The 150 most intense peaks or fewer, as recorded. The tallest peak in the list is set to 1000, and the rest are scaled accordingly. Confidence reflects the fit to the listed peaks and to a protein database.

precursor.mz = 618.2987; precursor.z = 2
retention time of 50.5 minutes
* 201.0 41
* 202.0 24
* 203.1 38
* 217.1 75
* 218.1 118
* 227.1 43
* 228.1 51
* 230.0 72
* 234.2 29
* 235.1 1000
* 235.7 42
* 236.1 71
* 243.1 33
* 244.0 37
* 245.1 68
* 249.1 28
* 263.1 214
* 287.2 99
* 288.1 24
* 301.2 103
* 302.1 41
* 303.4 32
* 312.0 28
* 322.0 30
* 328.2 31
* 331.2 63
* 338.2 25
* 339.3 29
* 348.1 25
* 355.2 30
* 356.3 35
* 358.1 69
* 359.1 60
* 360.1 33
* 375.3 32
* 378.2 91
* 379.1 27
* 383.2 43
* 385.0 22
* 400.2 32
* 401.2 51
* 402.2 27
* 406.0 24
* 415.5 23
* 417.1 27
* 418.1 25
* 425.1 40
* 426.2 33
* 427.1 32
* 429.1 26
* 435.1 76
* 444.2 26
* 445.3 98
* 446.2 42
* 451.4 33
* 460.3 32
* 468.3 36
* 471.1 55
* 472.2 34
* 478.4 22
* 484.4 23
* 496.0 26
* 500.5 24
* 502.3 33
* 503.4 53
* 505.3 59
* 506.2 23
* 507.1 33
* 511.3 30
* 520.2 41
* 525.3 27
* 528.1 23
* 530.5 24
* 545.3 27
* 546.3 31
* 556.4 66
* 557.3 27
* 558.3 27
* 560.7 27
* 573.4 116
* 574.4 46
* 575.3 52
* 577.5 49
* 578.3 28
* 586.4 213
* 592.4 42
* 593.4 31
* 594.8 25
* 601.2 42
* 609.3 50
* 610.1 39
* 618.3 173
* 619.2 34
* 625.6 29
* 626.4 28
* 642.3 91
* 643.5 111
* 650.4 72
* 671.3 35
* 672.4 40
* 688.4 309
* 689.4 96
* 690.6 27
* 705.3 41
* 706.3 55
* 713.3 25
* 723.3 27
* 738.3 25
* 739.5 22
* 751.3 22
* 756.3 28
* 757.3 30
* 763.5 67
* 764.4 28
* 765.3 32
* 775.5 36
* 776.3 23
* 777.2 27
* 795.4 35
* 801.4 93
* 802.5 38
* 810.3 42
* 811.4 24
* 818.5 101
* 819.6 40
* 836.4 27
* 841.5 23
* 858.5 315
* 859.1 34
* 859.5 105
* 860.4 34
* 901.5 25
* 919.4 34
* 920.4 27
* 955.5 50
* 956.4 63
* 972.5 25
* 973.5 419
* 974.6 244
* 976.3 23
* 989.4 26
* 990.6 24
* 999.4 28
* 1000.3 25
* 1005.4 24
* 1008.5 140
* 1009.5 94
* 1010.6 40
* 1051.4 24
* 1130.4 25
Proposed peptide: DFDGLDQNLAK
Confidence: near certain
Competing matches: none
Modified residues: none
Formula: C53H82N14O20
Error: -0.1 ppm
Explained intensity: 40%
Bonds covered: 8 of 10
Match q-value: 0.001
Peaks accounted for: y2 218.1, a2 235.1, b2-H2O 245.1, b2 263.1, y5^2 287.2, y3 331.2, b3 378.2, b3 iso1 379.1, b4-H2O 417.1, b4 435.1, y4 445.3, y5 573.4, y5 iso1 574.4, y6 688.4, y6 iso1 689.4, y7 801.4, y7 iso1 802.5, y8 858.5, y9-H2O 955.5, y9 973.5, y9 iso1 974.6

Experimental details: Sample organism: Arabidopsis thaliana. Sample details: genotype: DCS5 overexpression (YFP tag); treatment: immunoprecipitation bait DCS5 (YFP tag). Proteolytic enzyme: trypsin. Fragment spectra were generated by HCD and measured on Orbitrap Fusion. The fragment scans are low resolution (about ±0.5 m/z).